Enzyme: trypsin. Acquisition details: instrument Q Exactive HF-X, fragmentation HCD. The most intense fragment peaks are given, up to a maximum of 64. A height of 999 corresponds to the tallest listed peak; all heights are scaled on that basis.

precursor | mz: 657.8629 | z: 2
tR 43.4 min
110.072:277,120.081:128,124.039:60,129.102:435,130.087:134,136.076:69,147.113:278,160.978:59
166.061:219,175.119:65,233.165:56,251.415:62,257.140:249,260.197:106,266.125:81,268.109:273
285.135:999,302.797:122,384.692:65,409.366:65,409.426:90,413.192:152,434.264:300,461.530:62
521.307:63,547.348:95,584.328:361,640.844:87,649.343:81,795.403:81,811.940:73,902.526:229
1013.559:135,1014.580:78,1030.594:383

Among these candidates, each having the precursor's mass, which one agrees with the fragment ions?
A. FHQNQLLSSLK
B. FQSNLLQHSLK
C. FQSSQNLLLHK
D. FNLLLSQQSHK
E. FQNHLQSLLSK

The peptide is FHQNQLLSSLK (A). A count of matched b and y ions gives 10 for A, 3 for B, 2 for C, 2 for D and 4 for E.

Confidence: very strong, 99%
Ion assignments: 285.14 -> b2 | 129.10 -> y1-H2O | 1030.59 -> y9 | 584.33 -> y10^2 | 434.26 -> y4 | 147.11 -> y1 | 110.07 -> immonium H | 257.14 -> a2 | 902.53 -> y8 | 413.19 -> b3 | 1013.56 -> y9-NH3 | 130.09 -> y1-NH3 | 120.08 -> immonium F | 260.20 -> y2 | 547.35 -> y5 | 649.34 -> prec-NH3^2 | 266.13 -> int. HQ | 384.69 -> b6^2